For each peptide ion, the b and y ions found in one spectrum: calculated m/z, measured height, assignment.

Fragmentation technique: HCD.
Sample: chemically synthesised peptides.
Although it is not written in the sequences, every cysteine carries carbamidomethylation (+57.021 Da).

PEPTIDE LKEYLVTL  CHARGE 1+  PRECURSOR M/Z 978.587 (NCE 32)
(233.150,0.13) <y2>
(242.186,0.51) <b2>
(332.218,0.04) <y3>
(371.229,0.53) <b3>
(534.292,0.88) <b4>
(608.365,0.04) <y5>
(647.376,0.80) <b5>
(746.445,1.00) <b6>
(847.492,0.28) <b7>
(865.503,0.10) <y7>

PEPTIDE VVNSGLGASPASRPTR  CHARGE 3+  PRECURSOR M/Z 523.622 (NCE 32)
(175.119,0.02) <y1>
(199.144,0.14) <b2>
(313.187,0.03) <b3>
(373.219,0.02) <y3>
(392.725,0.02) <y7²⁺>
(436.241,0.04) <y8²⁺>
(471.759,0.04) <y9²⁺>
(500.270,0.35) <y10²⁺>
(556.812,0.13) <y11²⁺>
(585.323,0.30) <y12²⁺>
(628.839,0.31) <y13²⁺>
(685.860,1.00) <y14²⁺>
(735.395,0.09) <y15²⁺>

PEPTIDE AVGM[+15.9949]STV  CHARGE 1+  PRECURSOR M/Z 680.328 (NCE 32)
(118.086,0.02) <y1>
(171.113,0.18) <b2>
(219.134,0.10) <y2>
(228.134,1.00) <b3>
(306.166,0.25) <y3>
(375.170,0.74) <b4>
(453.201,0.09) <y4>
(462.202,0.17) <b5>
(510.223,0.24) <y5>
(563.249,0.11) <b6>

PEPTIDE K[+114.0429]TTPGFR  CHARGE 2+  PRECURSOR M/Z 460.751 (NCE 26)
(175.119,0.14) <y1>
(344.193,0.28) <b2>
(445.241,0.30) <b3>
(476.262,1.00) <y4>
(577.309,0.93) <y5>
(678.357,0.56) <y6>

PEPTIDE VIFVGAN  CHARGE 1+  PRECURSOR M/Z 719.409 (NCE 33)
(133.061,0.27) <y1>
(204.098,0.12) <y2>
(213.160,1.00) <b2>
(261.119,0.18) <y3>
(360.188,0.16) <y4>
(360.228,0.75) <b3>
(459.297,0.06) <b4>
(507.256,0.11) <y5>
(516.318,0.04) <b5>

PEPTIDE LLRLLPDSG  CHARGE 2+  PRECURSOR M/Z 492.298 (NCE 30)
(163.071,0.18) <y2>
(227.175,0.22) <b2>
(305.226,0.02) <b5²⁺>
(353.752,0.01) <b6²⁺>
(375.151,0.09) <y4>
(411.266,0.01) <b7²⁺>
(435.756,0.02) <y8²⁺>
(488.235,0.04) <y5>
(496.361,0.11) <b4>
(609.445,0.11) <b5>
(757.420,1.00) <y7>
(821.524,0.24) <b7>
(870.504,0.23) <y8>

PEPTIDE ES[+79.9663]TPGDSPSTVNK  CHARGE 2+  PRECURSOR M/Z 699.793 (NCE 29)
(147.113,0.03) <y1>
(261.156,0.13) <y2>
(297.048,0.02) <b2>
(360.224,0.04) <y3>
(398.096,0.02) <b3>
(461.272,0.03) <y4>
(501.249,1.00) <y10²⁺>
(548.304,0.02) <y5>
(551.772,0.04) <y11²⁺>
(645.357,0.22) <y6>
(732.389,0.23) <y7>
(847.416,0.07) <y8>
(904.437,0.13) <y9>
(1001.490,0.46) <y10>
(1102.537,0.01) <y11>

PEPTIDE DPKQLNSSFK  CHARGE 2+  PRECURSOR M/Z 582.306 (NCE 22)
(476.267,0.06) <y8²⁺>
(524.793,1.00) <y9²⁺>
(695.372,0.01) <y6>
(823.431,0.03) <y7>

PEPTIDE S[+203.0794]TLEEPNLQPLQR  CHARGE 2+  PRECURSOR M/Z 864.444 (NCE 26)
(175.119,0.06) <y1>
(303.178,0.04) <y2>
(416.262,0.01) <y3>
(483.280,0.10) <y8²⁺>
(513.314,0.69) <y4>
(547.801,0.06) <y9²⁺>
(612.323,0.03) <y10²⁺>
(641.373,0.17) <y5>
(668.865,0.09) <y11²⁺>
(868.500,0.02) <y7>
(965.553,1.00) <y8>
(1094.595,0.23) <y9>
(1223.638,0.13) <y10>
(1336.722,0.03) <y11>

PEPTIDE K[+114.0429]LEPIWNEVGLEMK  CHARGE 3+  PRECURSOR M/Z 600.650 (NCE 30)
(147.113,0.07) <y1>
(243.140,0.03) <b3²⁺>
(278.153,0.17) <y2>
(291.666,0.02) <b4²⁺>
(338.689,0.02) <y6²⁺>
(356.229,0.12) <b2>
(407.196,0.10) <y3>
(441.248,0.06) <b6²⁺>
(460.231,0.02) <y8²⁺>
(485.272,0.33) <b3>
(498.269,0.06) <b7²⁺>
(520.280,0.07) <y4>
(553.271,0.04) <y9²⁺>
(562.790,0.11) <b8²⁺>
(577.301,0.86) <y5>
(582.325,0.18) <b4>
(612.325,0.01) <b9²⁺>
(658.339,0.03) <y11²⁺>
(676.370,0.59) <y6>
(695.409,1.00) <b5>
(779.403,0.01) <y13²⁺>
(805.412,0.30) <y7>
(881.488,0.25) <b6>
(919.455,0.43) <y8>
(995.531,0.05) <b7>
(1105.535,0.13) <y9>
(1124.573,0.08) <b8>

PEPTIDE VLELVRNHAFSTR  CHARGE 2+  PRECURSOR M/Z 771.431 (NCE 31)
(175.119,0.74) <y1>
(213.160,0.45) <b2>
(276.167,0.13) <y2>
(342.202,0.40) <b3>
(363.199,0.14) <y3>
(455.286,0.20) <b4>
(481.283,0.16) <b8²⁺>
(494.757,0.09) <y8²⁺>
(510.267,0.15) <y4>
(516.801,0.34) <b9²⁺>
(544.291,0.12) <y9²⁺>
(554.355,0.04) <b5>
(581.304,0.17) <y5>
(590.335,0.22) <b10²⁺>
(600.833,1.00) <y10²⁺>
(633.851,0.11) <b11²⁺>
(665.355,0.10) <y11²⁺>
(710.456,0.18) <b6>
(718.363,0.30) <y6>
(721.897,0.05) <y12²⁺>
(824.499,0.13) <b7>
(832.406,0.50) <y7>
(961.558,0.16) <b8>
(988.507,0.04) <y8>
(1032.595,0.24) <b9>
(1179.663,0.12) <b10>
(1266.695,0.07) <b11>
(1367.743,0.13) <b12>

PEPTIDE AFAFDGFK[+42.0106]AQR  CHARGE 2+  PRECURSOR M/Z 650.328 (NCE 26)
(175.119,0.08) <y1>
(219.113,0.88) <b2>
(290.150,0.62) <b3>
(303.178,0.11) <y2>
(374.215,0.23) <y3>
(374.709,0.02) <y6²⁺>
(432.222,0.05) <y7²⁺>
(437.218,0.05) <b4>
(505.756,0.18) <y8²⁺>
(541.275,0.15) <y9²⁺>
(544.320,0.27) <y4>
(552.245,0.07) <b5>
(609.267,0.02) <b6>
(614.809,0.06) <y10²⁺>
(691.389,0.14) <y5>
(748.410,0.69) <y6>
(756.335,0.02) <b7>
(863.437,1.00) <y7>
(926.441,0.02) <b8>
(997.478,0.01) <b9>
(1010.505,0.74) <y8>
(1081.542,0.74) <y9>

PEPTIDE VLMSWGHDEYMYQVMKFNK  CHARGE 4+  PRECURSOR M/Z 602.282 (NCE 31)
(147.113,0.25) <y1>
(213.160,1.00) <b2>
(261.156,0.21) <y2>
(334.183,0.03) <y5²⁺>
(344.200,0.01) <b3>
(383.718,0.07) <y6²⁺>
(408.224,0.44) <y3>
(447.747,0.10) <y7²⁺>
(529.279,0.23) <y8²⁺>
(536.319,0.31) <y4>
(578.266,0.06) <y13³⁺>
(594.799,0.06) <y9²⁺>
(597.273,0.11) <y14³⁺>
(617.312,0.03) <b5>
(659.299,0.20) <y15³⁺>
(667.360,0.76) <y5>
(688.310,0.44) <y16³⁺>
(731.990,0.46) <y17³⁺>
(766.428,0.73) <y6>
(769.685,0.08) <y18³⁺>
(798.365,0.10) <y12²⁺>
(866.895,0.20) <y13²⁺>
(894.487,0.44) <y7>
(895.405,0.34) <y14²⁺>
(988.445,0.13) <y15²⁺>
(1031.961,0.21) <y16²⁺>
(1057.550,0.31) <y8>
(1097.481,0.03) <y17²⁺>
(1188.590,0.03) <y9>